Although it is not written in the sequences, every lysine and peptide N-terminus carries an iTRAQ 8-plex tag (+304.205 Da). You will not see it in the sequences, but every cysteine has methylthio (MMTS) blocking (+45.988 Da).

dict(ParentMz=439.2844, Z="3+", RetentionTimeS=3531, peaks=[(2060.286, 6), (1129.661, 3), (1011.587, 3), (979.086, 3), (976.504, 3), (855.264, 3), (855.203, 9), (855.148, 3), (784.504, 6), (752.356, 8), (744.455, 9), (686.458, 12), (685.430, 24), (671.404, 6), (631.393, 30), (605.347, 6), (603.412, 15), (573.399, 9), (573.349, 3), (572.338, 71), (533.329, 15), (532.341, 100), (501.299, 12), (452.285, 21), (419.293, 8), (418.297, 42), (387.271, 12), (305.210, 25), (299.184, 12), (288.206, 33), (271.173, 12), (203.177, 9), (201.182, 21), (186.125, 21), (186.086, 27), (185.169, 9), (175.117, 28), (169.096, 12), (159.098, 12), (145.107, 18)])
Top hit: LNVLANVIR (0.99)
Calculated monoisotopic mass: 1314.8290 Da; Bond coverage: 6 of 8; Observed mass: 1314.831 Da
Assignments: {"y1": 175.117, "y2": 288.206, "y3": 387.271, "y6": 685.430, "y7": 784.504, "b1": 418.297, "b2": 532.341, "y2-NH3": 271.173, "a3": 603.412, "whole tag": 305.210}

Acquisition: The origin of the sample is Homo sapiens. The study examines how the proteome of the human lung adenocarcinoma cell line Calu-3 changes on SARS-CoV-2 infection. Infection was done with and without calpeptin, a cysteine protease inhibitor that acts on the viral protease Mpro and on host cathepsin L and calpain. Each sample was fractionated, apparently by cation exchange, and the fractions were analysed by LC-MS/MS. Sample conditions: strain: Calu-3; material: cells. The protease here was trypsin. Measured on TripleTOF 5600.